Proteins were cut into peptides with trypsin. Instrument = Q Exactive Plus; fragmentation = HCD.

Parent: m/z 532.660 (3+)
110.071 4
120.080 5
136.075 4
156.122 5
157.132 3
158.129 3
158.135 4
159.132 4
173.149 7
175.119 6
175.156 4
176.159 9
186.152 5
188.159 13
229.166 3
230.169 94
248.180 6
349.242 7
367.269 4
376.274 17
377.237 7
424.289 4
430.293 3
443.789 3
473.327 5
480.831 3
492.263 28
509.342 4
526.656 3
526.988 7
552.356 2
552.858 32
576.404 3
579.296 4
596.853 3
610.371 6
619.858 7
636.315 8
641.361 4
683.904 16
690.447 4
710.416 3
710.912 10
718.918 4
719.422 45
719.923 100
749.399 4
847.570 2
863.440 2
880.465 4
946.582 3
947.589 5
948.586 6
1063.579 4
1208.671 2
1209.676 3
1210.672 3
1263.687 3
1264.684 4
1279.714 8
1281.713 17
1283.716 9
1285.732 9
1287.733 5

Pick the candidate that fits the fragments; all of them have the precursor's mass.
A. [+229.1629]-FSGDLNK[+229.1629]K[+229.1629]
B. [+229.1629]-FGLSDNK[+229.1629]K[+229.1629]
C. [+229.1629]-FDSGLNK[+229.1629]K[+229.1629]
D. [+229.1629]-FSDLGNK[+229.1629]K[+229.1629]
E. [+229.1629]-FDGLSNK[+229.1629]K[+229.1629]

It is C, [+229.1629]-FDSGLNK[+229.1629]K[+229.1629]. Counting the matched b and y ions gives 10 for A, 8 for B, 14 for C, 10 for D and 10 for E.

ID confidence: confident, 99%
Assignments:
mz,ion
120.080,Imm-F
230.169,cleaved tag
349.242,a_1
367.269,y_2²⁺
376.274,y_1
377.237,b_1
424.289,y_3²⁺
480.831,y_4²⁺
492.263,b_2
509.342,y_5²⁺
526.656,p-H2O³⁺
526.988,p-NH3³⁺
552.858,y_6²⁺
579.296,b_3
610.371,y_7²⁺
636.315,b_4
749.399,b_5
847.570,y_3
863.440,b_6